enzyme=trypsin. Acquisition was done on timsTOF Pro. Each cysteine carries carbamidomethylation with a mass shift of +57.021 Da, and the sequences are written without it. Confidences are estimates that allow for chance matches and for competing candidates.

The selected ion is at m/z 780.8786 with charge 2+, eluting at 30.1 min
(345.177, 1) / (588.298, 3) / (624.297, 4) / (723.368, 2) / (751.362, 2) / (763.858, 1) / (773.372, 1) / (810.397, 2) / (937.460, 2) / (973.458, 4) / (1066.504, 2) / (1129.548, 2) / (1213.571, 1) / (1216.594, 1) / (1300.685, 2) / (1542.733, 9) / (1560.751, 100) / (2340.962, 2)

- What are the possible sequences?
  KTDSGVYSVEFNSK [very strong, 99%]

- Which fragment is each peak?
  345.177 [b3] | 588.298 [b6] | 624.297 [y5] | 723.368 [y6] | 751.362 [b7] | 810.397 [y7] | 937.460 [b9] | 973.458 [y8] | 1066.504 [b10] | 1129.548 [y10] | 1213.571 [b11] | 1216.594 [y11] | 1560.751 [parent]